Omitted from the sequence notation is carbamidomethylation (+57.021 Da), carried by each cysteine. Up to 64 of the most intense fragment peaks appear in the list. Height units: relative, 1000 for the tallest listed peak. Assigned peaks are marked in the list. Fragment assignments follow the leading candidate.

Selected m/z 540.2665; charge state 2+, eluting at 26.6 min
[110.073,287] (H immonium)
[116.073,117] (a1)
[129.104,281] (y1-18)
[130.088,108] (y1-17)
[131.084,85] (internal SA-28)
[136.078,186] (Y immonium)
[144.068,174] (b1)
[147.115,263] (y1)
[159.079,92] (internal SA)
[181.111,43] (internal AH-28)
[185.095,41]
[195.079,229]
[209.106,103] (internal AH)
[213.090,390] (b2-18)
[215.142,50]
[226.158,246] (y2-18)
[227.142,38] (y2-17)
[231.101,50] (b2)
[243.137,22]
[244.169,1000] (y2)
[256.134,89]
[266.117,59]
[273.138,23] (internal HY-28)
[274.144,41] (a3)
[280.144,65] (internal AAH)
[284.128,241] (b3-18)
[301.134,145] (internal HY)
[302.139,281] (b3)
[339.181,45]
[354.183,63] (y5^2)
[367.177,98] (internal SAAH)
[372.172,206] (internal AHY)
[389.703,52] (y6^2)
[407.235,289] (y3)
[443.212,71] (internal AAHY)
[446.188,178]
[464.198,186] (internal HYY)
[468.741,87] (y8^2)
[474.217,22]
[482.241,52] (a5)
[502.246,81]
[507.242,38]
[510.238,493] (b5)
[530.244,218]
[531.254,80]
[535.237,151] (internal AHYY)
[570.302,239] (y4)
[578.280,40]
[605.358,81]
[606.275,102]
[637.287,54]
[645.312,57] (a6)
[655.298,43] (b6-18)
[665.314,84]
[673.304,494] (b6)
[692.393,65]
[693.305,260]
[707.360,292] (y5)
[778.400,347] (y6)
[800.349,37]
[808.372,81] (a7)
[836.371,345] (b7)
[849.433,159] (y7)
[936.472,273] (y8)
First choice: [Acetyl]-TSAAHYYPK [confident]
Modifications: acetylation on the N-terminus | Formula: C50H70N12O15 | Precursor error: +9.3 ppm | Matched intensity: 82% | Bond coverage: 8 of 8 | Protein: Glucose-fructose oxidoreductase domain-containing protein 1 (GFOD1, Q9NXC2) | Precursor neutral mass: 1078.518 Da

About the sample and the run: Biological source: Homo sapiens. Peptides were fragmented with HCD.